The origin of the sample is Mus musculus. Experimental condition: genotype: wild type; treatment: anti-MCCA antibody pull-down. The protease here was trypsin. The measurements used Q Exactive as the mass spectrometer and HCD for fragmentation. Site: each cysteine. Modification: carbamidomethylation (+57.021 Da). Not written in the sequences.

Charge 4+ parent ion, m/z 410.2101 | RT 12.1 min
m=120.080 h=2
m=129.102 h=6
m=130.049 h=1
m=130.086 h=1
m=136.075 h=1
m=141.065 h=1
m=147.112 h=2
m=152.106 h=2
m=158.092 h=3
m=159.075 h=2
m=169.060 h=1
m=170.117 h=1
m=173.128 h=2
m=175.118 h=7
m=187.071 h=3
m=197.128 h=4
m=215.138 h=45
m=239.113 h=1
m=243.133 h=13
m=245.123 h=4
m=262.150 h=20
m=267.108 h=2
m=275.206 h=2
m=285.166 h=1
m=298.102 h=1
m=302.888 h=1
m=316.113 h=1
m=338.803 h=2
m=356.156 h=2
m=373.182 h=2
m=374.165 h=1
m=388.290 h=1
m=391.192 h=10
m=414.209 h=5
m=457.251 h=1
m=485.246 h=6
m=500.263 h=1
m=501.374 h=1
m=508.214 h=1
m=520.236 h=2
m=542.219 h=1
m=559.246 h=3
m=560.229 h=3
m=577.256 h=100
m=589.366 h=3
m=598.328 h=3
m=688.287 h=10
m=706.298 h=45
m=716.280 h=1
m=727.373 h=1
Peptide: HEATSLGDTHTLTVR, probability 0.90
Monoisotopic mass: 1636.8169 Da
Precursor mass error: -3.4 ppm
Matched intensity: 5%
Bonds covered: 4 of 14
Order taken from the database: H1-E2, A3-L6, G7-H10, T11-V14
Labelled peaks: 158.092 y1-NH3, 175.118 y1, 239.113 a2, 267.108 b2, 500.263 y9++, 508.214 b5-H2O, 589.366 y5
Apparently also in the isolation window: RQEALELIKK, charge 3, m/z 409.92; its peaks: 147.112 y1, 275.206 y2, 285.166 b2, 388.290 y3, 414.209 b3, 485.246 b4, 501.374 y4, 598.328 b5, 727.373 b6